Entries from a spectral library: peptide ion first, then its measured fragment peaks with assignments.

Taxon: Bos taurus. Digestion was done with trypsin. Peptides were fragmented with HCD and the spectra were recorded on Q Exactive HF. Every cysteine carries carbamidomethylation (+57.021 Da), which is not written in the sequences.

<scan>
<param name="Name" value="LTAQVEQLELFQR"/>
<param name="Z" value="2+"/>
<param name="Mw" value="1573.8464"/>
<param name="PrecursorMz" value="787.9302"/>
<peak_list>
<Peak mass_to_charge="110.071" intensity="14"/>
<Peak mass_to_charge="120.081" intensity="100" ann="F immonium"/>
<Peak mass_to_charge="129.102" intensity="17"/>
<Peak mass_to_charge="130.086" intensity="11"/>
<Peak mass_to_charge="136.076" intensity="21"/>
<Peak mass_to_charge="147.113" intensity="30"/>
<Peak mass_to_charge="173.092" intensity="9" ann="int TA"/>
<Peak mass_to_charge="173.129" intensity="19"/>
<Peak mass_to_charge="175.119" intensity="35" ann="y1"/>
<Peak mass_to_charge="177.102" intensity="12"/>
<Peak mass_to_charge="183.150" intensity="9"/>
<Peak mass_to_charge="187.144" intensity="18" ann="a2"/>
<Peak mass_to_charge="197.129" intensity="20" ann="b2-H2O"/>
<Peak mass_to_charge="199.108" intensity="35"/>
<Peak mass_to_charge="200.103" intensity="27" ann="int AQ"/>
<Peak mass_to_charge="200.138" intensity="16"/>
<Peak mass_to_charge="205.097" intensity="31"/>
<Peak mass_to_charge="215.138" intensity="24" ann="b2"/>
<Peak mass_to_charge="227.102" intensity="32"/>
<Peak mass_to_charge="227.503" intensity="9"/>
<Peak mass_to_charge="228.137" intensity="14"/>
<Peak mass_to_charge="258.143" intensity="12"/>
<Peak mass_to_charge="260.198" intensity="9"/>
<Peak mass_to_charge="268.166" intensity="14" ann="b3-H2O"/>
<Peak mass_to_charge="272.172" intensity="35"/>
<Peak mass_to_charge="276.155" intensity="8"/>
<Peak mass_to_charge="284.125" intensity="9"/>
<Peak mass_to_charge="301.151" intensity="15" ann="int TAQ"/>
<Peak mass_to_charge="347.193" intensity="13"/>
<Peak mass_to_charge="371.157" intensity="8"/>
<Peak mass_to_charge="395.229" intensity="9"/>
<Peak mass_to_charge="414.235" intensity="11" ann="b4"/>
<Peak mass_to_charge="450.248" intensity="15" ann="y3"/>
<Peak mass_to_charge="510.257" intensity="21"/>
<Peak mass_to_charge="511.252" intensity="18"/>
<Peak mass_to_charge="528.279" intensity="10"/>
<Peak mass_to_charge="563.329" intensity="17" ann="y4"/>
<Peak mass_to_charge="599.269" intensity="8"/>
<Peak mass_to_charge="600.273" intensity="9"/>
<Peak mass_to_charge="602.797" intensity="12"/>
<Peak mass_to_charge="611.304" intensity="25"/>
<Peak mass_to_charge="611.804" intensity="55"/>
<Peak mass_to_charge="623.337" intensity="14"/>
<Peak mass_to_charge="685.348" intensity="9"/>
<Peak mass_to_charge="692.371" intensity="26" ann="y5"/>
<Peak mass_to_charge="752.379" intensity="14"/>
<Peak mass_to_charge="770.445" intensity="11"/>
<Peak mass_to_charge="805.460" intensity="27" ann="y6"/>
<Peak mass_to_charge="933.514" intensity="35" ann="y7"/>
<Peak mass_to_charge="995.499" intensity="29" ann="b9-NH3"/>
<Peak mass_to_charge="996.502" intensity="49"/>
<Peak mass_to_charge="1022.452" intensity="10"/>
<Peak mass_to_charge="1044.540" intensity="16" ann="y8-H2O"/>
<Peak mass_to_charge="1062.553" intensity="96" ann="y8"/>
<Peak mass_to_charge="1108.553" intensity="11"/>
<Peak mass_to_charge="1124.546" intensity="21"/>
<Peak mass_to_charge="1125.547" intensity="36"/>
<Peak mass_to_charge="1161.625" intensity="60" ann="y9"/>
<Peak mass_to_charge="1221.605" intensity="22"/>
<Peak mass_to_charge="1222.599" intensity="56"/>
<Peak mass_to_charge="1254.666" intensity="18" ann="b11-H2O"/>
<Peak mass_to_charge="1272.655" intensity="8" ann="y10-NH3"/>
<Peak mass_to_charge="1289.675" intensity="15" ann="y10"/>
<Peak mass_to_charge="1360.715" intensity="20" ann="y11"/>
</peak_list>
</scan>
Confidence: 0.99

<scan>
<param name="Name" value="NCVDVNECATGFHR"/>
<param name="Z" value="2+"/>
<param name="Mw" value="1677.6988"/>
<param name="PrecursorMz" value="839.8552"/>
<peak_list>
<Peak mass_to_charge="110.071" intensity="12" ann="H immonium"/>
<Peak mass_to_charge="129.101" intensity="15"/>
<Peak mass_to_charge="132.075" intensity="20"/>
<Peak mass_to_charge="147.112" intensity="11"/>
<Peak mass_to_charge="158.091" intensity="9" ann="y1-NH3"/>
<Peak mass_to_charge="171.075" intensity="14"/>
<Peak mass_to_charge="175.119" intensity="100" ann="y1"/>
<Peak mass_to_charge="200.139" intensity="9"/>
<Peak mass_to_charge="204.087" intensity="17"/>
<Peak mass_to_charge="227.480" intensity="13"/>
<Peak mass_to_charge="228.136" intensity="11"/>
<Peak mass_to_charge="232.075" intensity="14" ann="int CA"/>
<Peak mass_to_charge="247.084" intensity="11" ann="a2"/>
<Peak mass_to_charge="258.055" intensity="9" ann="b2-NH3"/>
<Peak mass_to_charge="271.177" intensity="12"/>
<Peak mass_to_charge="275.081" intensity="83" ann="b2"/>
<Peak mass_to_charge="283.140" intensity="28"/>
<Peak mass_to_charge="374.146" intensity="25" ann="b3"/>
<Peak mass_to_charge="375.130" intensity="12" ann="int CVD"/>
<Peak mass_to_charge="375.222" intensity="10"/>
<Peak mass_to_charge="409.714" intensity="12"/>
<Peak mass_to_charge="447.169" intensity="10"/>
<Peak mass_to_charge="452.159" intensity="13"/>
<Peak mass_to_charge="453.162" intensity="19"/>
<Peak mass_to_charge="464.170" intensity="12"/>
<Peak mass_to_charge="465.179" intensity="19"/>
<Peak mass_to_charge="489.169" intensity="28" ann="b4"/>
<Peak mass_to_charge="491.249" intensity="15"/>
<Peak mass_to_charge="495.295" intensity="10"/>
<Peak mass_to_charge="508.219" intensity="10"/>
<Peak mass_to_charge="516.264" intensity="16" ann="y4"/>
<Peak mass_to_charge="524.237" intensity="11"/>
<Peak mass_to_charge="536.253" intensity="13"/>
<Peak mass_to_charge="552.225" intensity="23"/>
<Peak mass_to_charge="564.247" intensity="9"/>
<Peak mass_to_charge="591.328" intensity="16"/>
<Peak mass_to_charge="608.356" intensity="10"/>
<Peak mass_to_charge="617.307" intensity="20" ann="y5"/>
<Peak mass_to_charge="638.308" intensity="17"/>
<Peak mass_to_charge="638.809" intensity="18"/>
<Peak mass_to_charge="665.311" intensity="14"/>
<Peak mass_to_charge="687.844" intensity="10"/>
<Peak mass_to_charge="688.346" intensity="22" ann="y6"/>
<Peak mass_to_charge="693.293" intensity="11"/>
<Peak mass_to_charge="711.333" intensity="10"/>
<Peak mass_to_charge="730.368" intensity="43"/>
<Peak mass_to_charge="748.416" intensity="24"/>
<Peak mass_to_charge="754.386" intensity="11"/>
<Peak mass_to_charge="775.428" intensity="11"/>
<Peak mass_to_charge="797.405" intensity="10"/>
<Peak mass_to_charge="804.367" intensity="11"/>
<Peak mass_to_charge="821.395" intensity="33"/>
<Peak mass_to_charge="822.406" intensity="43"/>
<Peak mass_to_charge="823.391" intensity="10"/>
<Peak mass_to_charge="848.374" intensity="33" ann="y7"/>
<Peak mass_to_charge="942.452" intensity="33"/>
<Peak mass_to_charge="977.419" intensity="27" ann="y8"/>
<Peak mass_to_charge="1057.498" intensity="9"/>
<Peak mass_to_charge="1074.447" intensity="10" ann="y9-NH3"/>
<Peak mass_to_charge="1091.459" intensity="83" ann="y9"/>
<Peak mass_to_charge="1190.541" intensity="48" ann="y10"/>
<Peak mass_to_charge="1303.710" intensity="13"/>
<Peak mass_to_charge="1305.561" intensity="91" ann="y11"/>
<Peak mass_to_charge="1404.633" intensity="41" ann="y12"/>
</peak_list>
</scan>
Confidence: 0.99

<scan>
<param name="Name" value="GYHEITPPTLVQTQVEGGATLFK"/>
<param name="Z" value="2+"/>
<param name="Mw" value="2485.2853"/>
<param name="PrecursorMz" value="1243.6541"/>
<peak_list>
<Peak mass_to_charge="110.071" intensity="20" ann="H immonium"/>
<Peak mass_to_charge="138.055" intensity="17"/>
<Peak mass_to_charge="168.065" intensity="10"/>
<Peak mass_to_charge="171.077" intensity="4"/>
<Peak mass_to_charge="175.119" intensity="16"/>
<Peak mass_to_charge="186.076" intensity="6"/>
<Peak mass_to_charge="204.087" intensity="22"/>
<Peak mass_to_charge="226.121" intensity="5"/>
<Peak mass_to_charge="227.486" intensity="8"/>
<Peak mass_to_charge="267.110" intensity="13" ann="int HE"/>
<Peak mass_to_charge="274.093" intensity="6"/>
<Peak mass_to_charge="294.180" intensity="6" ann="y2"/>
<Peak mass_to_charge="340.138" intensity="14" ann="b3-H2O"/>
<Peak mass_to_charge="358.152" intensity="48" ann="b3"/>
<Peak mass_to_charge="380.192" intensity="7" ann="int HEI"/>
<Peak mass_to_charge="459.198" intensity="11" ann="a4"/>
<Peak mass_to_charge="463.231" intensity="8"/>
<Peak mass_to_charge="481.241" intensity="9" ann="int HEIT"/>
<Peak mass_to_charge="485.251" intensity="5"/>
<Peak mass_to_charge="487.192" intensity="94" ann="b4"/>
<Peak mass_to_charge="508.315" intensity="11" ann="y4"/>
<Peak mass_to_charge="572.282" intensity="13" ann="a5"/>
<Peak mass_to_charge="588.246" intensity="7"/>
<Peak mass_to_charge="600.277" intensity="50" ann="b5"/>
<Peak mass_to_charge="614.318" intensity="10"/>
<Peak mass_to_charge="636.373" intensity="5" ann="y6"/>
<Peak mass_to_charge="652.366" intensity="5"/>
<Peak mass_to_charge="657.306" intensity="10"/>
<Peak mass_to_charge="673.324" intensity="15"/>
<Peak mass_to_charge="683.313" intensity="32" ann="b6-H2O"/>
<Peak mass_to_charge="693.391" intensity="11" ann="y7"/>
<Peak mass_to_charge="701.323" intensity="62" ann="b6"/>
<Peak mass_to_charge="798.388" intensity="5" ann="b7"/>
<Peak mass_to_charge="822.437" intensity="8" ann="y8"/>
<Peak mass_to_charge="893.488" intensity="12" ann="y17^2"/>
<Peak mass_to_charge="921.509" intensity="5" ann="y9"/>
<Peak mass_to_charge="985.489" intensity="5"/>
<Peak mass_to_charge="1018.523" intensity="6"/>
<Peak mass_to_charge="1049.562" intensity="7" ann="y10"/>
<Peak mass_to_charge="1093.572" intensity="10"/>
<Peak mass_to_charge="1104.579" intensity="5"/>
<Peak mass_to_charge="1123.521" intensity="5"/>
<Peak mass_to_charge="1134.116" intensity="5"/>
<Peak mass_to_charge="1150.605" intensity="11" ann="y11"/>
<Peak mass_to_charge="1151.594" intensity="6"/>
<Peak mass_to_charge="1208.631" intensity="6" ann="b11"/>
<Peak mass_to_charge="1215.714" intensity="6"/>
<Peak mass_to_charge="1226.596" intensity="5"/>
<Peak mass_to_charge="1227.525" intensity="8"/>
<Peak mass_to_charge="1234.629" intensity="6" ann="parent-H2O^2"/>
<Peak mass_to_charge="1235.610" intensity="5"/>
<Peak mass_to_charge="1237.513" intensity="7"/>
<Peak mass_to_charge="1237.863" intensity="7"/>
<Peak mass_to_charge="1278.658" intensity="12" ann="y12"/>
<Peak mass_to_charge="1377.745" intensity="6" ann="y13"/>
<Peak mass_to_charge="1543.719" intensity="5"/>
<Peak mass_to_charge="1558.713" intensity="6"/>
<Peak mass_to_charge="1688.946" intensity="11" ann="y16"/>
<Peak mass_to_charge="1767.986" intensity="8" ann="y17-H2O"/>
<Peak mass_to_charge="1768.961" intensity="7" ann="y17-NH3"/>
<Peak mass_to_charge="1785.980" intensity="100" ann="y17"/>
<Peak mass_to_charge="1787.942" intensity="28"/>
<Peak mass_to_charge="1887.019" intensity="25" ann="y18"/>
<Peak mass_to_charge="1888.996" intensity="8"/>
</peak_list>
</scan>
Confidence: 0.99

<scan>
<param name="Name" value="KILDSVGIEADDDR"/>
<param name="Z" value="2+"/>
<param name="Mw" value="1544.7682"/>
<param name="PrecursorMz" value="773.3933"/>
<peak_list>
<Peak mass_to_charge="110.072" intensity="14"/>
<Peak mass_to_charge="129.102" intensity="41"/>
<Peak mass_to_charge="131.117" intensity="10"/>
<Peak mass_to_charge="147.112" intensity="7"/>
<Peak mass_to_charge="155.081" intensity="8"/>
<Peak mass_to_charge="175.119" intensity="33" ann="y1"/>
<Peak mass_to_charge="197.164" intensity="18"/>
<Peak mass_to_charge="225.126" intensity="8"/>
<Peak mass_to_charge="235.119" intensity="19"/>
<Peak mass_to_charge="242.152" intensity="42"/>
<Peak mass_to_charge="242.188" intensity="8" ann="b2"/>
<Peak mass_to_charge="272.126" intensity="7"/>
<Peak mass_to_charge="290.146" intensity="22" ann="y2"/>
<Peak mass_to_charge="299.170" intensity="7"/>
<Peak mass_to_charge="312.166" intensity="7"/>
<Peak mass_to_charge="313.188" intensity="18"/>
<Peak mass_to_charge="329.192" intensity="15"/>
<Peak mass_to_charge="382.213" intensity="15"/>
<Peak mass_to_charge="383.209" intensity="15"/>
<Peak mass_to_charge="400.225" intensity="16"/>
<Peak mass_to_charge="401.224" intensity="19"/>
<Peak mass_to_charge="405.171" intensity="10" ann="y3"/>
<Peak mass_to_charge="414.232" intensity="7"/>
<Peak mass_to_charge="430.233" intensity="9"/>
<Peak mass_to_charge="442.230" intensity="11"/>
<Peak mass_to_charge="468.276" intensity="9"/>
<Peak mass_to_charge="468.776" intensity="11"/>
<Peak mass_to_charge="470.296" intensity="7" ann="b4"/>
<Peak mass_to_charge="475.331" intensity="9"/>
<Peak mass_to_charge="487.262" intensity="18"/>
<Peak mass_to_charge="495.295" intensity="11"/>
<Peak mass_to_charge="496.295" intensity="31"/>
<Peak mass_to_charge="514.303" intensity="9"/>
<Peak mass_to_charge="516.803" intensity="10"/>
<Peak mass_to_charge="517.301" intensity="18"/>
<Peak mass_to_charge="586.330" intensity="22"/>
<Peak mass_to_charge="591.238" intensity="7" ann="y5"/>
<Peak mass_to_charge="609.376" intensity="7"/>
<Peak mass_to_charge="652.865" intensity="12"/>
<Peak mass_to_charge="685.397" intensity="37"/>
<Peak mass_to_charge="707.882" intensity="8"/>
<Peak mass_to_charge="708.374" intensity="8"/>
<Peak mass_to_charge="716.890" intensity="8"/>
<Peak mass_to_charge="720.284" intensity="9" ann="y6"/>
<Peak mass_to_charge="756.398" intensity="8"/>
<Peak mass_to_charge="798.483" intensity="19"/>
<Peak mass_to_charge="890.384" intensity="42" ann="y8"/>
<Peak mass_to_charge="935.543" intensity="10"/>
<Peak mass_to_charge="936.546" intensity="13"/>
<Peak mass_to_charge="989.437" intensity="13" ann="y9"/>
<Peak mass_to_charge="990.460" intensity="8"/>
<Peak mass_to_charge="1032.594" intensity="53"/>
<Peak mass_to_charge="1033.596" intensity="100"/>
<Peak mass_to_charge="1076.481" intensity="31" ann="y10"/>
<Peak mass_to_charge="1103.635" intensity="13"/>
<Peak mass_to_charge="1104.644" intensity="20"/>
<Peak mass_to_charge="1105.628" intensity="9"/>
<Peak mass_to_charge="1191.513" intensity="28" ann="y11"/>
<Peak mass_to_charge="1233.690" intensity="14"/>
<Peak mass_to_charge="1303.727" intensity="15"/>
<Peak mass_to_charge="1304.650" intensity="60"/>
<Peak mass_to_charge="1305.625" intensity="38"/>
<Peak mass_to_charge="1417.700" intensity="11" ann="y13"/>
<Peak mass_to_charge="1418.675" intensity="9"/>
</peak_list>
</scan>
Confidence: 0.99

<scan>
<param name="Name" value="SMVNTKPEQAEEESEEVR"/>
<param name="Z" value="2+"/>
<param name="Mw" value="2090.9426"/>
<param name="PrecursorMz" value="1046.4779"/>
<peak_list>
<Peak mass_to_charge="110.070" intensity="2"/>
<Peak mass_to_charge="129.102" intensity="6"/>
<Peak mass_to_charge="159.076" intensity="3"/>
<Peak mass_to_charge="159.186" intensity="2"/>
<Peak mass_to_charge="175.119" intensity="7" ann="y1"/>
<Peak mass_to_charge="188.102" intensity="2" ann="int NT-CO"/>
<Peak mass_to_charge="191.084" intensity="7" ann="a2"/>
<Peak mass_to_charge="212.140" intensity="4" ann="int TK-H2O"/>
<Peak mass_to_charge="214.120" intensity="4" ann="int VN"/>
<Peak mass_to_charge="216.098" intensity="7" ann="int NT"/>
<Peak mass_to_charge="219.080" intensity="13" ann="b2"/>
<Peak mass_to_charge="230.150" intensity="8" ann="int TK"/>
<Peak mass_to_charge="274.188" intensity="5" ann="y2"/>
<Peak mass_to_charge="283.140" intensity="2"/>
<Peak mass_to_charge="315.164" intensity="3" ann="int VNT"/>
<Peak mass_to_charge="318.147" intensity="7" ann="b3"/>
<Peak mass_to_charge="326.178" intensity="4" ann="int NTK-H2O"/>
<Peak mass_to_charge="327.165" intensity="4"/>
<Peak mass_to_charge="341.143" intensity="2"/>
<Peak mass_to_charge="344.192" intensity="4" ann="int NTK"/>
<Peak mass_to_charge="403.228" intensity="2" ann="y3"/>
<Peak mass_to_charge="424.205" intensity="2"/>
<Peak mass_to_charge="426.233" intensity="3"/>
<Peak mass_to_charge="432.192" intensity="6" ann="b4"/>
<Peak mass_to_charge="499.293" intensity="2"/>
<Peak mass_to_charge="515.228" intensity="4" ann="b5-H2O"/>
<Peak mass_to_charge="516.212" intensity="3" ann="b5-NH3"/>
<Peak mass_to_charge="533.236" intensity="8" ann="b5"/>
<Peak mass_to_charge="587.261" intensity="2"/>
<Peak mass_to_charge="619.304" intensity="3" ann="y5"/>
<Peak mass_to_charge="643.323" intensity="3" ann="b6-H2O"/>
<Peak mass_to_charge="644.306" intensity="4" ann="b6-NH3"/>
<Peak mass_to_charge="661.330" intensity="2" ann="b6"/>
<Peak mass_to_charge="716.312" intensity="3" ann="y12^2"/>
<Peak mass_to_charge="748.355" intensity="3" ann="y6"/>
<Peak mass_to_charge="780.359" intensity="6" ann="y13^2"/>
<Peak mass_to_charge="819.383" intensity="3"/>
<Peak mass_to_charge="831.388" intensity="2"/>
<Peak mass_to_charge="877.388" intensity="3" ann="y7"/>
<Peak mass_to_charge="880.923" intensity="2"/>
<Peak mass_to_charge="887.899" intensity="3" ann="y15^2"/>
<Peak mass_to_charge="888.422" intensity="2"/>
<Peak mass_to_charge="919.470" intensity="2"/>
<Peak mass_to_charge="937.433" intensity="3" ann="y16^2"/>
<Peak mass_to_charge="998.500" intensity="2"/>
<Peak mass_to_charge="1006.430" intensity="3" ann="y8"/>
<Peak mass_to_charge="1028.505" intensity="2"/>
<Peak mass_to_charge="1029.500" intensity="4"/>
<Peak mass_to_charge="1037.474" intensity="4" ann="parent-H2O^2"/>
<Peak mass_to_charge="1037.963" intensity="8" ann="parent-NH3^2"/>
<Peak mass_to_charge="1077.473" intensity="5" ann="y9"/>
<Peak mass_to_charge="1205.523" intensity="5" ann="y10"/>
<Peak mass_to_charge="1268.627" intensity="2"/>
<Peak mass_to_charge="1269.639" intensity="5"/>
<Peak mass_to_charge="1334.567" intensity="3" ann="y11"/>
<Peak mass_to_charge="1413.629" intensity="2"/>
<Peak mass_to_charge="1414.600" intensity="3" ann="y12-NH3"/>
<Peak mass_to_charge="1431.153" intensity="2"/>
<Peak mass_to_charge="1431.620" intensity="100" ann="y12"/>
<Peak mass_to_charge="1559.722" intensity="7" ann="y13"/>
<Peak mass_to_charge="1639.672" intensity="3"/>
<Peak mass_to_charge="1640.654" intensity="5"/>
<Peak mass_to_charge="1660.774" intensity="4" ann="y14"/>
<Peak mass_to_charge="1774.801" intensity="4" ann="y15"/>
</peak_list>
</scan>
Confidence: 0.99